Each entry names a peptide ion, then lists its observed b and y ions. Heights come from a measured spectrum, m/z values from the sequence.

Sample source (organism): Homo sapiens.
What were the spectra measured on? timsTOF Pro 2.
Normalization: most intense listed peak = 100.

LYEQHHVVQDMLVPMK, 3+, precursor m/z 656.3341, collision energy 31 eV
277.15|42 b2
278.15|49 y2
375.21|22 y3
406.20|57 b3
454.22|53 b7++
503.76|59 b8++
534.26|67 b4
567.79|59 b9++
587.36|35 y5
625.30|100 b10++
648.84|67 y11++
690.82|41 b11++
717.37|57 y12++
718.40|79 y6
747.36|68 b12++
796.90|58 b13++
808.37|26 b6
833.43|41 y7
845.92|60 y14++
907.44|54 b7
927.46|61 y15++
961.48|28 y8
1006.51|54 b8
1060.55|37 y9
1159.62|14 y10
1296.68|9 y11
1493.72|33 b12

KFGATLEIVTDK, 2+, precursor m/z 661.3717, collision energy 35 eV
404.23|31 b4
618.36|34 b6
704.38|39 y6
860.49|100 b8
918.51|44 y8
959.56|56 b9
989.55|7 y9
1046.57|14 y10
1175.63|55 b11
1193.64|85 y11

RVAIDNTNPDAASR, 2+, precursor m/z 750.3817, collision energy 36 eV
262.15|70 y2
404.23|100 y4
555.32|50 b5
770.42|31 b7
884.46|59 b8
945.44|45 y9
1096.54|55 b10
1343.66|46 y13

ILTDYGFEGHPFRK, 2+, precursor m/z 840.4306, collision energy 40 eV
303.21|80 y2
547.34|81 y4
606.31|100 b5
684.39|56 y5
741.42|62 y6
870.46|50 y7
1017.53|16 y8
1074.55|7 y9
1133.53|46 b10
1453.69|38 y12

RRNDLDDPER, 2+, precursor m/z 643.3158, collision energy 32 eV
401.21|57 y3
516.24|78 y4
542.28|100 b4
655.36|49 b5
770.39|89 b6
885.42|78 b7
1111.51|61 b9
1129.52|50 y9

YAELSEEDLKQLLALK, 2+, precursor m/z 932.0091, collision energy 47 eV
331.23|68 y3
364.15|74 b3
444.32|51 y4
477.23|48 b4
564.27|84 b5
685.46|42 y6
813.56|38 y7
822.35|38 b7
926.64|48 y8
937.38|100 b8
1041.67|87 y9
1050.46|56 b9
1170.71|36 y10
1386.78|48 y12
1603.82|43 b14

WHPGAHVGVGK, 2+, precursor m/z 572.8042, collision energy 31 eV
324.15|73 b2
724.41|90 y8
821.46|100 y9
941.47|47 b9
958.52|30 y10